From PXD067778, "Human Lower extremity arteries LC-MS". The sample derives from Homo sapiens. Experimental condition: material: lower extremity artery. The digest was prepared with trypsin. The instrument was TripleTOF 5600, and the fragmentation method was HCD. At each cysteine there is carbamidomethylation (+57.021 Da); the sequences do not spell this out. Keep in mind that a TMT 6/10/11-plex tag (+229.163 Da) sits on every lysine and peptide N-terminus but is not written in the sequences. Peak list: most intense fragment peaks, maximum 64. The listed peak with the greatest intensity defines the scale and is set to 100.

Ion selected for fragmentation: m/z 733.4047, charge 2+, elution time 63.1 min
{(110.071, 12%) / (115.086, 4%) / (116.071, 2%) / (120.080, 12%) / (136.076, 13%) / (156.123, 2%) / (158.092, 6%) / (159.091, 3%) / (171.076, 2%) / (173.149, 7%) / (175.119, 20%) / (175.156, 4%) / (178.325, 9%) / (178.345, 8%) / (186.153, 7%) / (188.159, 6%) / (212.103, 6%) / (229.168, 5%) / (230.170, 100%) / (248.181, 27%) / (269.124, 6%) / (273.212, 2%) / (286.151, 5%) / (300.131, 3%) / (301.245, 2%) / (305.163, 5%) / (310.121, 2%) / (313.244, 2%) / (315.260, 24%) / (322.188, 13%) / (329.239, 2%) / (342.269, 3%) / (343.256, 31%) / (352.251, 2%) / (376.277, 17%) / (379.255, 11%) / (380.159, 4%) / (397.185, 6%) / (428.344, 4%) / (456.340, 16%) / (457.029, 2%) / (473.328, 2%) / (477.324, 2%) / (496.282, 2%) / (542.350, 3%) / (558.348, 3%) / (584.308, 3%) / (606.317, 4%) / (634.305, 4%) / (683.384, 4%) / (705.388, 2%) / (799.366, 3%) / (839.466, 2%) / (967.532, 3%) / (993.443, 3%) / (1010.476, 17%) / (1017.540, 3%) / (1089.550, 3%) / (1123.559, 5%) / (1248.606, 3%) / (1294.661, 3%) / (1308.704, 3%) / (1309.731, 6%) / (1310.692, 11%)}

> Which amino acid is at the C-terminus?
R, arginine.

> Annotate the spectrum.
y1 (175.119) | y2 (322.188) | y8 (1010.476) | y9 (1123.559) | b1 (343.256) | b2 (456.340) | y1-NH3 (158.092) | y2-NH3 (305.163) | y8-NH3 (993.443) | a1 (315.260) | a2 (428.344) | internal-PNG (269.124) | internal-NGQ (300.131) | internal-PNGQ (397.185) | immonium F (120.080) | immonium Y (136.076) | tag ion (230.170)

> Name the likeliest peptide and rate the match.
LIPNGQYEFR (confidence 99%)

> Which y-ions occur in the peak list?
y1, y2, y8 and y9.

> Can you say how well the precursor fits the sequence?
The calculated value is m/z 733.4037, and the resulting error is +1.4 ppm.

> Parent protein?
Titin (TTN, Q8WZ42), residues 16490 to 16499.